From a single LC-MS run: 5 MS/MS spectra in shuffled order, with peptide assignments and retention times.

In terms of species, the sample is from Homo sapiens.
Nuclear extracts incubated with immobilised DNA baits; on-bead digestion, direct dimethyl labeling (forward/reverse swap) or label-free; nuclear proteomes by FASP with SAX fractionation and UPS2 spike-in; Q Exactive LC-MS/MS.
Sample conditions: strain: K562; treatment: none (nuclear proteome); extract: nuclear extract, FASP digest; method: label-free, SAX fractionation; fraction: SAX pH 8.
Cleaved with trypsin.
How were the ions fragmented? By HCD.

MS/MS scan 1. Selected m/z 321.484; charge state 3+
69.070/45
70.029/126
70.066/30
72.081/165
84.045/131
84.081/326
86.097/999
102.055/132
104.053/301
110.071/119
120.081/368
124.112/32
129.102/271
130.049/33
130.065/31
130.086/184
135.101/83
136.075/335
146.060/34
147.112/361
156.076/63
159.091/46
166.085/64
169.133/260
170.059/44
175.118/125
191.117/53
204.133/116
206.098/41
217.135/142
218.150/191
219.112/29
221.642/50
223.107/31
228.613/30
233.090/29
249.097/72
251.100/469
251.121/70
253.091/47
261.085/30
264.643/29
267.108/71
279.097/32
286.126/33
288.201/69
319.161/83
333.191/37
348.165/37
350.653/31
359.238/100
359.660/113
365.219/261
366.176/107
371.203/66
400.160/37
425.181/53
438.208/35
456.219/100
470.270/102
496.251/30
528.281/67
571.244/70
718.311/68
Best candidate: LMFDHN(deam)GK (prob. 0.99)
Fragment annotation: {"84.081": "Imm-K-NH3", "86.097": "Imm-L/I", "104.053": "Imm-M", "110.071": "Imm-H", "120.081": "Imm-F", "129.102": "y1-H2O", "130.086": "y1-NH3", "147.112": "y1", "204.133": "y2", "217.135": "a2", "228.613": "y4²⁺", "253.091": "int DH", "286.126": "y5²⁺", "319.161": "y3", "350.653": "y6-H2O²⁺", "359.660": "y6²⁺", "400.160": "b7-NH3²⁺", "425.181": "y7²⁺", "438.208": "y4-H2O", "456.219": "y4", "571.244": "y5", "718.311": "y6"}
RT: 36.7 min

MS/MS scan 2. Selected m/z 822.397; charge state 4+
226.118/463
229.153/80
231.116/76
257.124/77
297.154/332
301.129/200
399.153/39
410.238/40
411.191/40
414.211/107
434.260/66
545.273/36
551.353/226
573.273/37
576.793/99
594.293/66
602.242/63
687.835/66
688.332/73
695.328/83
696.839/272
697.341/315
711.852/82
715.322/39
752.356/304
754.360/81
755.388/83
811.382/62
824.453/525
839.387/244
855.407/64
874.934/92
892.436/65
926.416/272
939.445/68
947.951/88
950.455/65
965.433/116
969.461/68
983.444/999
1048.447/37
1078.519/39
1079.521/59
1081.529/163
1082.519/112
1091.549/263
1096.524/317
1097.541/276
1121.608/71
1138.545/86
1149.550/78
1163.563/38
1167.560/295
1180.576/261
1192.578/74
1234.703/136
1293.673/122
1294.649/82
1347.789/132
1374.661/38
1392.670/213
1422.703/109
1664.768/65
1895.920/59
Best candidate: VMSNLVEHNGVLESEAGQPQALGSSGTC(cam)SSLK (prob. 0.99)
Fragment annotation: {"226.118": "int QP", "231.116": "b2", "257.124": "int AGQ", "297.154": "int PQA", "410.238": "int PQAL", "411.191": "y8-H2O²⁺", "434.260": "y4", "545.273": "b5", "594.293": "y5", "687.835": "y14-H2O²⁺", "688.332": "y14-NH3²⁺", "695.328": "y6", "696.839": "y14²⁺", "697.341": "y14²⁺ M+1", "711.852": "b13²⁺", "752.356": "y7", "811.382": "b15-NH3²⁺", "839.387": "y8", "855.407": "b16²⁺", "892.436": "b8-H2O", "926.416": "y9", "939.445": "b18-NH3²⁺", "947.951": "b18²⁺", "965.433": "y10-H2O", "983.444": "y10", "1078.519": "y11-H2O", "1096.524": "y11", "1149.550": "y12-H2O", "1163.563": "b11-NH3", "1167.560": "y12", "1180.576": "b11", "1293.673": "b12", "1374.661": "y14-H2O", "1392.670": "y14", "1422.703": "b13"}
RT: 155.1 min

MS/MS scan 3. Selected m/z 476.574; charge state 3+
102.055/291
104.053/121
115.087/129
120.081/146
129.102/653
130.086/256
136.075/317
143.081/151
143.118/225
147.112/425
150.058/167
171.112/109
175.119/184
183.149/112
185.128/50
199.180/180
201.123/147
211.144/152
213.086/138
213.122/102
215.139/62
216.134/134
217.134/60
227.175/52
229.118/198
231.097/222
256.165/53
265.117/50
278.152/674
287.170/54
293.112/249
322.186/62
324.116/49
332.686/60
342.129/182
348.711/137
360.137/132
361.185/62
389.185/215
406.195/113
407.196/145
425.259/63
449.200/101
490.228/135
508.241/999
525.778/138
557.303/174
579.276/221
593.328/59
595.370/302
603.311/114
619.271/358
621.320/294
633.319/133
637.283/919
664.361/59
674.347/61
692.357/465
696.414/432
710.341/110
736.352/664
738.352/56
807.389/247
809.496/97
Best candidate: SKYEIAVETEMK (prob. 0.99)
Fragment annotation: {"102.055": "Imm-E", "104.053": "Imm-M", "129.102": "y1-H2O", "130.086": "y1-NH3", "136.075": "Imm-Y", "143.118": "int AV-CO", "147.112": "y1", "171.112": "int AV", "185.128": "int IA", "201.123": "int VE-CO", "213.086": "int ET-H2O", "216.134": "b2", "229.118": "int VE", "231.097": "int ET", "265.117": "int YE-CO", "278.152": "y2", "293.112": "int YE", "342.129": "int ETE-H2O", "360.137": "int ETE", "361.185": "b3-H2O", "389.185": "y3-H2O", "406.195": "int YEI", "407.196": "y3", "490.228": "b4-H2O", "508.241": "b4", "593.328": "a5", "603.311": "b5-H2O", "619.271": "y5-H2O", "621.320": "b5", "637.283": "y5", "664.361": "a6", "674.347": "b6-H2O", "692.357": "b6", "736.352": "y6", "807.389": "y7"}
RT: 80.8 min

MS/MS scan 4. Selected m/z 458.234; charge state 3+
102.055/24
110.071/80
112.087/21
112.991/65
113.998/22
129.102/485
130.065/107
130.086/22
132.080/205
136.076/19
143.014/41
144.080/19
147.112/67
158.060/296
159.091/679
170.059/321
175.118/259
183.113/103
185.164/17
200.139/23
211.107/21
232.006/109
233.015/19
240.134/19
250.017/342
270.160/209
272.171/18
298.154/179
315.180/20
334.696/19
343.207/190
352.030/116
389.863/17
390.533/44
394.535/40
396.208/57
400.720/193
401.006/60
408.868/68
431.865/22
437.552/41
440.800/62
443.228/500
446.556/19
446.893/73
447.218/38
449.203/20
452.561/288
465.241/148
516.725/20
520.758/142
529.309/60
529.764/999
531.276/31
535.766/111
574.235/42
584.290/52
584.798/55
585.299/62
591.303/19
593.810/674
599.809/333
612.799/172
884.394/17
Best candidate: WKEEDRKPER (prob. 0.99)
Fragment annotation: {"102.055": "Imm-E", "112.087": "Imm-R-NH3", "159.091": "Imm-W", "175.118": "y1", "298.154": "b2-NH3", "315.180": "b2", "334.696": "y5-NH3²⁺", "343.207": "y5²⁺", "396.208": "y9³⁺", "400.720": "y6²⁺", "452.561": "parent-NH3³⁺", "465.241": "y7²⁺", "520.758": "y8-H2O²⁺", "529.309": "y4", "529.764": "y8²⁺", "585.299": "y9-NH3²⁺", "593.810": "y9²⁺"}
RT: 8.7 min

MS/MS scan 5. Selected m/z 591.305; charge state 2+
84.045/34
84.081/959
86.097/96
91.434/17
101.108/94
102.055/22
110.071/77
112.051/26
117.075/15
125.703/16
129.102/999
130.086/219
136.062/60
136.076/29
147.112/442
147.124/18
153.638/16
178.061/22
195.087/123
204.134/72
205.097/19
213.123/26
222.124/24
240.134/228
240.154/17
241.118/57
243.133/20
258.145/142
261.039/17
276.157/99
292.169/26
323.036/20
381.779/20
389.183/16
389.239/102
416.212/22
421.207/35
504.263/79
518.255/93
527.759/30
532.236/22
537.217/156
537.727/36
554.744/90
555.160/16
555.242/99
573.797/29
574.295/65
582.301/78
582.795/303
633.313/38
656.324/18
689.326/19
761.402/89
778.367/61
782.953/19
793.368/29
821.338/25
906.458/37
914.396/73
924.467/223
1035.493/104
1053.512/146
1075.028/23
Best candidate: KEYKEDLEK (prob. 0.99)
Fragment annotation: {"84.045": "Imm-E-H2O", "84.081": "Imm-K-NH3", "86.097": "Imm-L/I", "101.108": "a1", "102.055": "Imm-E", "129.102": "y1-H2O", "130.086": "y1-NH3", "136.076": "Imm-Y", "147.112": "y1", "240.134": "b2-H2O", "241.118": "b2-NH3", "243.133": "int LE", "258.145": "b2", "276.157": "y2", "389.239": "y3", "421.207": "b3", "504.263": "y4", "518.255": "b8²⁺", "582.301": "parent-H2O²⁺", "582.795": "parent-NH3²⁺", "633.313": "y5", "761.402": "y6", "793.368": "b6", "906.458": "b7", "924.467": "y7", "1035.493": "b8", "1053.512": "y8"}
RT: 10.9 min